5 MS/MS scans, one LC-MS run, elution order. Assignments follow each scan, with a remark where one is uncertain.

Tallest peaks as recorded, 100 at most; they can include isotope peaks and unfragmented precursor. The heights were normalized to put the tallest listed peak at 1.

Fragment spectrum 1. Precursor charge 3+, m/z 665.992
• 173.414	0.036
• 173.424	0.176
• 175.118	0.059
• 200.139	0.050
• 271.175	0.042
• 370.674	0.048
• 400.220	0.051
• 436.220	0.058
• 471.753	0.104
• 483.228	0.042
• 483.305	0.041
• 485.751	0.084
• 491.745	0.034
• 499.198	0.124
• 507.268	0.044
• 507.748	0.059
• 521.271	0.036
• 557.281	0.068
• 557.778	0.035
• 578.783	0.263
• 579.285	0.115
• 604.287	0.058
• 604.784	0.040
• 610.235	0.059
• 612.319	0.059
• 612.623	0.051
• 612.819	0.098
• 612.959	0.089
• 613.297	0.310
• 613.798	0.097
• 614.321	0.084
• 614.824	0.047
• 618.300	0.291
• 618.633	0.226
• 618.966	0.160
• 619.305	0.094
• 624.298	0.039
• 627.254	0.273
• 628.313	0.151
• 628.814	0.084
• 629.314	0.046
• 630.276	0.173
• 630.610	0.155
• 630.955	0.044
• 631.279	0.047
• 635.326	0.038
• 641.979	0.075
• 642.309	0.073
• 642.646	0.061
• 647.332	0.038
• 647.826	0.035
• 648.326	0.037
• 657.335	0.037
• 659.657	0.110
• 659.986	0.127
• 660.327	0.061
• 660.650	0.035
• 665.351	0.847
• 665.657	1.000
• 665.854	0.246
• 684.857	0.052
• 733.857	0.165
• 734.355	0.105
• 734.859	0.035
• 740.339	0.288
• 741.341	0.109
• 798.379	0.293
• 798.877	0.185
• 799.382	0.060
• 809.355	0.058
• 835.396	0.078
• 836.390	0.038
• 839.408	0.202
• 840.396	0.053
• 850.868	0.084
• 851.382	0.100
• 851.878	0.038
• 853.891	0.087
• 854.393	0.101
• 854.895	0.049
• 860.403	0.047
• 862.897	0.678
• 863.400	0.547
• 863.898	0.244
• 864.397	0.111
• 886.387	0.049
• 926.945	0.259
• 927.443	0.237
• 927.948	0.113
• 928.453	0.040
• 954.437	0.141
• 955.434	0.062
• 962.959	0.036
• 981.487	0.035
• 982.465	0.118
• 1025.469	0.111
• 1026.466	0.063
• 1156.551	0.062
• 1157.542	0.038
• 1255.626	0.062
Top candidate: AAKEEGREVADVIQYC[+58.0055]R as its M+1 isotope (prob. 0.90)
Protein match: L-fucose/L-arabinose isomerase family protein (WMQ36_01985, A0ABV1D023)
What each peak is: 175.118 y1+, 200.139 int. AK, 271.175 b3+, 370.674 y5++, 400.220 b4+, 436.220 b8++, 485.751 b9++, 499.198 y3+, 521.271 b10++, 578.783 b11++, 579.285 b11++ iso1, 610.235 y4-NH3+, 618.300 y15+++, 618.633 y15+++ iso1, 618.966 y15+++ iso2, 619.305 y15+++ iso3, 627.254 y4+, 628.313 b12++, 628.814 b12++ iso1, 629.314 b12++ iso2, 641.979 y16+++, 642.309 y16+++ iso1, 642.646 y16+++ iso2, 659.657 p-H2O+++, 659.986 p-H2O+++ iso1, 665.657 p+++, 684.857 b13++, 733.857 y12++, 734.355 y12++ iso1, 734.859 y12++ iso2, 740.339 y5+, 741.341 y5+ iso1, 798.379 y13++, 798.877 y13++ iso1, 799.382 y13++ iso2, 839.408 y6+, 853.891 y14-H2O++, 854.393 b8-NH3+, 862.897 y14++, 863.400 y14++ iso1, 863.898 y14++ iso2, 864.397 y14++ iso3, 926.945 y15++, 927.443 y15++ iso1, 927.948 y15++ iso2, 928.453 y15++ iso3, 954.437 y7+, 955.434 y7+ iso1, 1025.469 y8+, 1026.466 y8+ iso1, 1156.551 b11+, 1255.626 b12+

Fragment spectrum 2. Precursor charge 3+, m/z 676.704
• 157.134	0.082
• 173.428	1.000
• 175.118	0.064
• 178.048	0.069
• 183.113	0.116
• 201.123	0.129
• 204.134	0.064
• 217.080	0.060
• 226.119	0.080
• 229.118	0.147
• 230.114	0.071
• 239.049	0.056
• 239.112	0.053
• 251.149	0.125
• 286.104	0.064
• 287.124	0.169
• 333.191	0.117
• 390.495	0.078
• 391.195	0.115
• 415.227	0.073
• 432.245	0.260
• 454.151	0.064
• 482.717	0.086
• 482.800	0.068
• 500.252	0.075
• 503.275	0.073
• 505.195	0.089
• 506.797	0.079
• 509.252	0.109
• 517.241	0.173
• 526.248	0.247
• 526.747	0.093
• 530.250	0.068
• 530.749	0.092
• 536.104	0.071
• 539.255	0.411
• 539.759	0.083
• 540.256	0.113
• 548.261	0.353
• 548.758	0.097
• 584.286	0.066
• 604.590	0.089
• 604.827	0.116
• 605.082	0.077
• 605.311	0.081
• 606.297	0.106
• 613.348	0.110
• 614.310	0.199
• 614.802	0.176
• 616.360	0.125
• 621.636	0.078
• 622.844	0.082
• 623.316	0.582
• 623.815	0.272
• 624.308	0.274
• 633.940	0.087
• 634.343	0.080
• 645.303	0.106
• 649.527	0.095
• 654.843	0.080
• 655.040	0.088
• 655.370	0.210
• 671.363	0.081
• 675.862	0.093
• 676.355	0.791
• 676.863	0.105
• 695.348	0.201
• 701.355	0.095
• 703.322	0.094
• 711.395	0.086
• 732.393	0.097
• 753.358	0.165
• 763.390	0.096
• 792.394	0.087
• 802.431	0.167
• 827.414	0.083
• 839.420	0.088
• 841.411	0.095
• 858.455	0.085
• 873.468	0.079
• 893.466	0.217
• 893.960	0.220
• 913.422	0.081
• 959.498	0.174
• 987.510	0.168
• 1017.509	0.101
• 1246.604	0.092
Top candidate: LKDRIPGLM(+15.99)GGAADLAPSTK as its M+1 isotope (prob. 0.90)
Share of listed intensity explained: 18%
Protein match: Transketolase (tkt, C0CUV7)
What each peak is: 432.245 y4+, 503.275 y5+, 604.827 b12-NH3++, 613.348 b12++, 616.360 y6+, 624.308 y13++, 655.040 p-CH4SO+++, 655.370 p-CH4SO+++ iso1, 701.355 y15++, 802.431 y8+, 873.468 y9+, 893.466 y18++, 893.960 y18++ iso1, 987.510 y11+

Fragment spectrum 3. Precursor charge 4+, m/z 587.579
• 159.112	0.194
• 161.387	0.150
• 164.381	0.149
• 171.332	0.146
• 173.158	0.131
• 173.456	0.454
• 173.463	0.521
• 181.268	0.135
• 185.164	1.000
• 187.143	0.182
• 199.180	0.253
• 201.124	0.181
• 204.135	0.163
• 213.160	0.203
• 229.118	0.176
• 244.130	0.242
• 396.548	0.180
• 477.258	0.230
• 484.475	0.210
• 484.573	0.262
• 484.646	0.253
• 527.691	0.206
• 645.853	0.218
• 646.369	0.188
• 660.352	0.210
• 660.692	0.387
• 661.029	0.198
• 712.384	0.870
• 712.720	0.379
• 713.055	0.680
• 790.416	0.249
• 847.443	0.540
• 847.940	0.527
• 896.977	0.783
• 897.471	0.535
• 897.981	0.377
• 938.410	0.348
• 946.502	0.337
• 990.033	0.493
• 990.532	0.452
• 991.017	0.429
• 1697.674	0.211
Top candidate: VLGVSVVDGKWSIIK(+58.01)EFVEGK (prob. 0.20); alternatively VLGVSVVDGK(+58.01)WSIIKEFVEGK (prob. 0.15)
What each peak is for the leading candidate: 185.164 a2+, 204.135 y2+, 213.160 b2+, 244.130 int. GVS, 660.352 y17+++, 660.692 y17+++ iso1, 661.029 y17+++ iso2, 712.384 y19+++, 712.720 y19+++ iso1, 713.055 y19+++ iso2, 847.443 y14++, 847.940 y14++ iso1, 896.977 y15++, 897.471 y15++ iso1, 946.502 y16++, 990.033 y17++, 990.532 y17++ iso1

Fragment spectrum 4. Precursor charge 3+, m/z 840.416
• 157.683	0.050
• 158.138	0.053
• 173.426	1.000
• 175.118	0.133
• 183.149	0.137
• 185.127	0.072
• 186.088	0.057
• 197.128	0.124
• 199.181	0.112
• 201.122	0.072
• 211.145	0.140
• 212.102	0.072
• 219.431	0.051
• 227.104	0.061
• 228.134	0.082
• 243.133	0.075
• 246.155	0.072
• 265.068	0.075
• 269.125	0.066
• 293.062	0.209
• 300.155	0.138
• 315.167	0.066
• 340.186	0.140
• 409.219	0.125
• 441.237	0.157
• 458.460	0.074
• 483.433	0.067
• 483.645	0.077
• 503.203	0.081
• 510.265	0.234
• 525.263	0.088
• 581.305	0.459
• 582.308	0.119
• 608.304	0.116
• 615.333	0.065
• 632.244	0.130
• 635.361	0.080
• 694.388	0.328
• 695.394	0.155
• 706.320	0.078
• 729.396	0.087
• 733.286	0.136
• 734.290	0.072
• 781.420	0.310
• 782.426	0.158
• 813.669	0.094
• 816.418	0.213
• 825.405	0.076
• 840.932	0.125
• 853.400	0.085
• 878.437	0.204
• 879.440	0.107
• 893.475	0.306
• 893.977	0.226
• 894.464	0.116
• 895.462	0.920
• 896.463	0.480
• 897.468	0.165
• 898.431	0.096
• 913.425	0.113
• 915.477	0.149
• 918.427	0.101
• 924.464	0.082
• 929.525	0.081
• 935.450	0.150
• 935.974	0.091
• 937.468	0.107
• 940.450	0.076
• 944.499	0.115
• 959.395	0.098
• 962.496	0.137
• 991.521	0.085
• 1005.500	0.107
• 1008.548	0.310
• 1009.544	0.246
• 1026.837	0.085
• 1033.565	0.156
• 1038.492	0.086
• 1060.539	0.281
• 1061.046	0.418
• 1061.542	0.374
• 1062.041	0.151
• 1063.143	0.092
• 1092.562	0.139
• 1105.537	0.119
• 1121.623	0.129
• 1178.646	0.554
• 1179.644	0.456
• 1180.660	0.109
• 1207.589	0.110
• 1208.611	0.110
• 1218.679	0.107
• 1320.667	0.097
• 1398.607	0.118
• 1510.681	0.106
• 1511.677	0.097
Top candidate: MC[+58.0055]PIETPEGPNIGLINSLATYAR as its M+1 isotope (prob. 0.90)
What each peak is: 175.118 y1+, 183.149 int. PI-CO, 185.127 int. LA, 201.122 int. SL, 211.145 int. PI, 212.102 int. PN, 227.104 int. PE, 228.134 int. NI, 243.133 int. IE, 246.155 y2+, 265.068 a2+, 269.125 int. GPN, 293.062 b2+, 315.167 int. INS, 340.186 int. PIE, 409.219 y3+, 441.237 int. PIET, 503.203 b4+, 510.265 y4+, 581.305 y5+, 582.308 y5+ iso1, 608.304 int. PEGPNI, 632.244 b5+, 694.388 y6+, 695.394 y6+ iso1, 733.286 b6+, 734.290 b6+ iso1, 781.420 y7+, 782.426 y7+ iso1, 878.437 y8-NH3+, 879.440 y8-NH3+ iso1, 893.475 y17++, 893.977 y17++ iso1, 895.462 y8+, 896.463 y8+ iso1, 897.468 y8+ iso2, 959.395 b8+, 991.521 y9-NH3+, 1008.548 y9+, 1009.544 y9+ iso1, 1121.623 y10+, 1178.646 y11+, 1179.644 y11+ iso1, 1510.681 b14+, 1511.677 b14+ iso1

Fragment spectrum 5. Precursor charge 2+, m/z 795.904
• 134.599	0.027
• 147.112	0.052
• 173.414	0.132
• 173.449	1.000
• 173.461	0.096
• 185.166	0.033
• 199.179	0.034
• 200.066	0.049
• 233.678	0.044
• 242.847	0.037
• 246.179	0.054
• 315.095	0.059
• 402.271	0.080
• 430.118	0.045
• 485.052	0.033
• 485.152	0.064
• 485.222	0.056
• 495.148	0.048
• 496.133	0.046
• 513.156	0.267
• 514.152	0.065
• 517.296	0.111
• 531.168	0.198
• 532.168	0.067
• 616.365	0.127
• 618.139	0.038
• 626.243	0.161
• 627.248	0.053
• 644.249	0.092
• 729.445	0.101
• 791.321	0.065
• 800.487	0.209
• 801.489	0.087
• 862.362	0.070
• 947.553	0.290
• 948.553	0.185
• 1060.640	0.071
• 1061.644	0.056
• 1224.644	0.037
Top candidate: (+27.99)-GNDDTLFALVDGVVK (prob. 0.90)
Share of listed intensity explained: 59%
Protein match: Large ribosomal subunit protein bL27 (rpmA, A0ABV1DGA7)
What each peak is: 147.112 y1+, 200.066 b2+, 246.179 y2+, 315.095 b3+, 402.271 y4+, 430.118 b4+, 513.156 b5-H2O+, 517.296 y5+, 531.168 b5+, 532.168 b5+ iso1, 616.365 y6+, 626.243 b6-H2O+, 627.248 b6-H2O+ iso1, 644.249 b6+, 729.445 y7+, 791.321 b7+, 800.487 y8+, 801.489 y8+ iso1, 862.362 b8+, 947.553 y9+, 948.553 y9+ iso1, 1060.640 y10+, 1061.644 y10+ iso1

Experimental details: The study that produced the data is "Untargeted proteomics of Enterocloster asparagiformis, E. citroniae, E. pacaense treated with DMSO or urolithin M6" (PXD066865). Anaerobic cultures treated 4 h with 50 µM urolithin M6 or DMSO; cells pelleted, PBS-washed, sonicated in Tris/NaCl lysis buffer with protease inhibitors; soluble proteins analysed by untargeted LC-MS/MS on an Orbitrap Fusion. Enzyme: trypsin. The spectra were recorded on Orbitrap Fusion.